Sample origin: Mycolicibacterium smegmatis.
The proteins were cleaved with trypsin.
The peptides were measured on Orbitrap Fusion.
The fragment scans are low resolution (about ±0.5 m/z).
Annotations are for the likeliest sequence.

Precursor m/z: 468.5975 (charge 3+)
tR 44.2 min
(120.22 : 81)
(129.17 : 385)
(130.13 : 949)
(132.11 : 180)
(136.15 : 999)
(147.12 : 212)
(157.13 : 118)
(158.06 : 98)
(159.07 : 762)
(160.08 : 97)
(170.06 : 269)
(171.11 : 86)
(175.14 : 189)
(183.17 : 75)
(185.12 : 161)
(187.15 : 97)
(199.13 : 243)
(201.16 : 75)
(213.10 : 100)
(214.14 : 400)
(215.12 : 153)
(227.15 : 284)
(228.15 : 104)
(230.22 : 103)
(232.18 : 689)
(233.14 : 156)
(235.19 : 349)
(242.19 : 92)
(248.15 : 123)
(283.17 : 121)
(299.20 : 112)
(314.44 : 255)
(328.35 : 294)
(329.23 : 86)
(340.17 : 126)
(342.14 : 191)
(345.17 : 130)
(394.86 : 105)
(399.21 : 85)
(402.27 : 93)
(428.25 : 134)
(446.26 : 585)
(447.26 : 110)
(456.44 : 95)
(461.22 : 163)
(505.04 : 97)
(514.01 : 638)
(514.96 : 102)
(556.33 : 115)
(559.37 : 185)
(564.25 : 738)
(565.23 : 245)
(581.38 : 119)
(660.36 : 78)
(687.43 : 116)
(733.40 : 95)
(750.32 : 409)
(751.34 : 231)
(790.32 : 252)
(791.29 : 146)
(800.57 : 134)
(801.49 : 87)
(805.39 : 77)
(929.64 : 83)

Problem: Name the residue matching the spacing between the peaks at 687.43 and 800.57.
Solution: Measured gap 113.14 versus residue mass 113.08: a match to leucine or isoleucine (L/I).

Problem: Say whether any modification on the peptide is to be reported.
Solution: Nope.

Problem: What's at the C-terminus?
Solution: K (lysine).

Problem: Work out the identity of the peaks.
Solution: 129.17 y1-18, 130.13 y1-17, 136.15 imm Y, 147.12 y1, 175.14 y3^2, 230.22 y2-18 or y6^3, 235.19 a2, 248.15 y2, 428.25 y4-18, 446.26 y4, 447.26 y4 13C, 514.01 y9^2, 559.37 y5, 687.43 y6, 800.57 y7, 801.49 y7 13C, 929.64 y8

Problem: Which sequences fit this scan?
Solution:
  VYDPELKIPTTK 0.99